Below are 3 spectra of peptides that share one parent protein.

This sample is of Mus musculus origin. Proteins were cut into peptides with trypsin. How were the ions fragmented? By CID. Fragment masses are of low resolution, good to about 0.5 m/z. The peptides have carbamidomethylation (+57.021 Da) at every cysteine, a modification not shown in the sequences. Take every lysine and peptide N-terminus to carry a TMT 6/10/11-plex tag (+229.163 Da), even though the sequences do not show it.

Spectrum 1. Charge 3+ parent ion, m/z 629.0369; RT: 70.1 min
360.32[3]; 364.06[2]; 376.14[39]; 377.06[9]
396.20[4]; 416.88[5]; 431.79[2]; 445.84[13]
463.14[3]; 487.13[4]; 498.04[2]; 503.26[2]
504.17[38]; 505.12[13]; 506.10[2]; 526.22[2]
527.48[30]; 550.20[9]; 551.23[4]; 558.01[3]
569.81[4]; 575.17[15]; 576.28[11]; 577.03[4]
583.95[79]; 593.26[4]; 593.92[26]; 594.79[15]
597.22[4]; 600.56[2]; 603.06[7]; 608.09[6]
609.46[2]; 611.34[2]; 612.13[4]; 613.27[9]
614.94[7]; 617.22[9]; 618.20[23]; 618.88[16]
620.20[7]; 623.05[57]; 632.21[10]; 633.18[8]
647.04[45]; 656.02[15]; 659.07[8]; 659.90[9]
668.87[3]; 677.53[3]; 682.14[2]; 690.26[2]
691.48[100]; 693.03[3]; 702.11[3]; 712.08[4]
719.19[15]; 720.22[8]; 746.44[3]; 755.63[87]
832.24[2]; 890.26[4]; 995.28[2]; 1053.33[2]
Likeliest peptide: HPVEVVYLSGAQK
Conf.: high, 99%
Fragment matches:
360.32[3] <?>; 364.06[2] <?>; 376.14[39] <y1>; 377.06[9] <y1 isotope>
396.20[4] <?>; 416.88[5] <?>; 431.79[2] <?>; 445.84[13] <b6(2+)>
463.14[3] <?>; 487.13[4] <y2-NH3>; 498.04[2] <?>; 503.26[2] <?>
504.17[38] <y2>; 505.12[13] <y2 isotope>; 506.10[2] <?>; 526.22[2] <?>
527.48[30] <b7(2+)>; 550.20[9] <?>; 551.23[4] <?>; 558.01[3] <?>
569.81[4] <?>; 575.17[15] <y3>; 576.28[11] <?>; 577.03[4] <?>
583.95[79] <b8(2+)>; 593.26[4] <?>; 593.92[26] <?>; 594.79[15] <?>
597.22[4] <y9(2+)>; 600.56[2] <?>; 603.06[7] <?>; 608.09[6] <?>
609.46[2] <?>; 611.34[2] <?>; 612.13[4] <?>; 613.27[9] <?>
614.94[7] <?>; 617.22[9] <?>; 618.20[23] <b9-H2O(2+)>; 618.88[16] <?>
620.20[7] <?>; 623.05[57] <prec-H2O(3+)>; 632.21[10] <y4>; 633.18[8] <?>
647.04[45] <?>; 656.02[15] <b10(2+)>; 659.07[8] <?>; 659.90[9] <?>
668.87[3] <?>; 677.53[3] <?>; 682.14[2] <?>; 690.26[2] <?>
691.48[100] <b11(2+)>; 693.03[3] <?>; 702.11[3] <?>; 712.08[4] <?>
719.19[15] <y5>; 720.22[8] <y5 isotope>; 746.44[3] <?>; 755.63[87] <b12(2+)>
832.24[2] <?>; 890.26[4] <?>; 995.28[2] <?>; 1053.33[2] <?>

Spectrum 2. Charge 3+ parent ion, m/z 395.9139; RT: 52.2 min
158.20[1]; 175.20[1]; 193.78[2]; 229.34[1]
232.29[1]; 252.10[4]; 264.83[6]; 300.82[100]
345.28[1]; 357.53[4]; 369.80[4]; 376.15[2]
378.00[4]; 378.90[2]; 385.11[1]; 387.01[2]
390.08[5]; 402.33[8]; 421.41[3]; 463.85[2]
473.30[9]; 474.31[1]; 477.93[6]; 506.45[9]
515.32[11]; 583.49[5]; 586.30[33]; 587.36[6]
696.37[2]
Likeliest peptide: RVDIAGLGR
Conf.: high, 99%
Fragment matches:
158.20[1] <?>; 175.20[1] <?>; 193.78[2] <?>; 229.34[1] <?>
232.29[1] <?>; 252.10[4] <?>; 264.83[6] <?>; 300.82[100] <b3(2+)>
345.28[1] <?>; 357.53[4] <b4(2+)>; 369.80[4] <?>; 376.15[2] <?>
378.00[4] <?>; 378.90[2] <?>; 385.11[1] <?>; 387.01[2] <?>
390.08[5] <prec-H2O(3+)>; 402.33[8] <y4>; 421.41[3] <b6(2+)>; 463.85[2] <?>
473.30[9] <y5>; 474.31[1] <y5 isotope>; 477.93[6] <b7(2+)>; 506.45[9] <b8(2+)>
515.32[11] <?>; 583.49[5] <b3-NH3>; 586.30[33] <y6>; 587.36[6] <y6 isotope>
696.37[2] <?>

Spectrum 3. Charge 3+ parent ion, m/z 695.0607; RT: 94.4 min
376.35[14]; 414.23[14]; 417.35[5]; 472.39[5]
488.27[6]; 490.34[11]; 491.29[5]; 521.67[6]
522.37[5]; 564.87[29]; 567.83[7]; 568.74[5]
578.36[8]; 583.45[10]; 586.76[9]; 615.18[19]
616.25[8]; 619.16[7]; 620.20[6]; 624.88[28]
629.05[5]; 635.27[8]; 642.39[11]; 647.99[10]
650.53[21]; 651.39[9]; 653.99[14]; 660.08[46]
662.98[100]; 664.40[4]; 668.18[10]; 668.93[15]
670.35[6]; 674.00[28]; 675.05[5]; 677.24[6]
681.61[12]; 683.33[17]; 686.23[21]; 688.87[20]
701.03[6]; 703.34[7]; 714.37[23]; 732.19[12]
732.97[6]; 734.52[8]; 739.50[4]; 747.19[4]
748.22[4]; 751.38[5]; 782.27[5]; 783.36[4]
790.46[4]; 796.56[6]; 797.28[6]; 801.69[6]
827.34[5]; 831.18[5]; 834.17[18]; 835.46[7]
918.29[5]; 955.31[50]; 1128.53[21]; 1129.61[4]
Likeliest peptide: ANSLVLQPISQSQAEIR
Conf.: high, 99%
Fragment matches:
376.35[14] <?>; 414.23[14] <?>; 417.35[5] <?>; 472.39[5] <?>
488.27[6] <y4>; 490.34[11] <?>; 491.29[5] <?>; 521.67[6] <?>
522.37[5] <?>; 564.87[29] <y10(2+)>; 567.83[7] <?>; 568.74[5] <?>
578.36[8] <?>; 583.45[10] <b9(2+)>; 586.76[9] <?>; 615.18[19] <b4>
616.25[8] <?>; 619.16[7] <?>; 620.20[6] <?>; 624.88[28] <?>
629.05[5] <?>; 635.27[8] <?>; 642.39[11] <?>; 647.99[10] <?>
650.53[21] <?>; 651.39[9] <?>; 653.99[14] <?>; 660.08[46] <?>
662.98[100] <?>; 664.40[4] <?>; 668.18[10] <?>; 668.93[15] <?>
670.35[6] <?>; 674.00[28] <?>; 675.05[5] <?>; 677.24[6] <?>
681.61[12] <?>; 683.33[17] <?>; 686.23[21] <y6-NH3 or a5>; 688.87[20] <?>
701.03[6] <?>; 703.34[7] <y6>; 714.37[23] <b5>; 732.19[12] <?>
732.97[6] <?>; 734.52[8] <?>; 739.50[4] <?>; 747.19[4] <?>
748.22[4] <?>; 751.38[5] <?>; 782.27[5] <?>; 783.36[4] <?>
790.46[4] <?>; 796.56[6] <?>; 797.28[6] <?>; 801.69[6] <?>
827.34[5] <b6>; 831.18[5] <y7>; 834.17[18] <b14(2+)>; 835.46[7] <?>
918.29[5] <y8>; 955.31[50] <b16(2+) or b7>; 1128.53[21] <y10>; 1129.61[4] <y10 isotope>

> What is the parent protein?
Putative pre-mRNA-splicing factor ATP-dependent RNA helicase DHX32 (Dhx32, Q8BZS9).

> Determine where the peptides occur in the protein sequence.
HPVEVVYLSGAQK (241-253), ANSLVLQPISQSQAEIR (373-389), RVDIAGLGR (436-444).

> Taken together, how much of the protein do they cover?
Coverage: 39 of 744 residues, 5%.